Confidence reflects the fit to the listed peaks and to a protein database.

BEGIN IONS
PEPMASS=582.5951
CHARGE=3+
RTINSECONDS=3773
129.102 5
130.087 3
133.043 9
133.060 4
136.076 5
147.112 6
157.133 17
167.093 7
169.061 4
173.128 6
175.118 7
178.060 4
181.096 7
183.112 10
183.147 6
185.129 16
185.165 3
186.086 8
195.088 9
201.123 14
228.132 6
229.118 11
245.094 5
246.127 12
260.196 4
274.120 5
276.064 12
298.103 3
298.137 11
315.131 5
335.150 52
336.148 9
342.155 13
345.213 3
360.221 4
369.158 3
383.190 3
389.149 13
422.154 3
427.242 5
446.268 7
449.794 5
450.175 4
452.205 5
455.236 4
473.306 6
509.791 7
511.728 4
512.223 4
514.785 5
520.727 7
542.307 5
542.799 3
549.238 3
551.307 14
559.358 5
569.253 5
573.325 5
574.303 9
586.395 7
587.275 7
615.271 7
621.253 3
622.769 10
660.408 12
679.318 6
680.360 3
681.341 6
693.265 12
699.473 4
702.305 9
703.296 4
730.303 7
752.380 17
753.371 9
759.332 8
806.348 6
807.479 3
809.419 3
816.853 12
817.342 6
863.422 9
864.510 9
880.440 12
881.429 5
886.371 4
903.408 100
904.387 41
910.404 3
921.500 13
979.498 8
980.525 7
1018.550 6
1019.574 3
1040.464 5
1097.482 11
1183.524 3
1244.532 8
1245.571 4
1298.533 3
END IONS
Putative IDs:
1. IDC[Carbamidomethyl]LFGHPINEDC[Carbamidomethyl]R: confident
PTMs: carbamidomethylation on C3 and carbamidomethylation on C13 | Chemical formula: C73H112N22O24S2 | Monoisotopic mass: 1744.7661 Da | Precursor error: -1.5 ppm | Matched intensity: 39% | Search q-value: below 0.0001 | Protein match: Nuclear polyadenylated RNA-binding protein NAB2 (NAB2, P32505) | Location: 446-459 | Species: Saccharomyces cerevisiae | Neutral mass: 1744.763 Da | Order not fixed by the main ion series: N10-E11
Fragment annotation: 133.04: imm C(cam) | 175.12: y1 | 201.12: a2 | 229.12: b2 | 335.15: y2 | 342.16: FGH internal | 389.15: b3 | 450.18: y3 | 452.21: y7 2+ | 511.73: y8-H2O 2+ | 512.22: y8-NH3 2+ | 520.73: y8 2+ | 549.24: y9 2+ | 569.25: PINED internal | 622.77: y10 2+ | 679.32: y11 2+ | 693.27: y5 | 759.33: y12 2+ | 806.35: y6 | 816.85: y13 2+ | 886.37: y7-NH3 | 903.41: y7 | 1040.46: y8 | 1097.48: y9 | 1244.53: y10

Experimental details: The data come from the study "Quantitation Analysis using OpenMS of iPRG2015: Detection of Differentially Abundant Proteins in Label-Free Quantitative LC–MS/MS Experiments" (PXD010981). Sample species: Saccharomyces cerevisiae. Enzyme: trypsin. The instrument in this experiment was Q Exactive; ions were fragmented by HCD.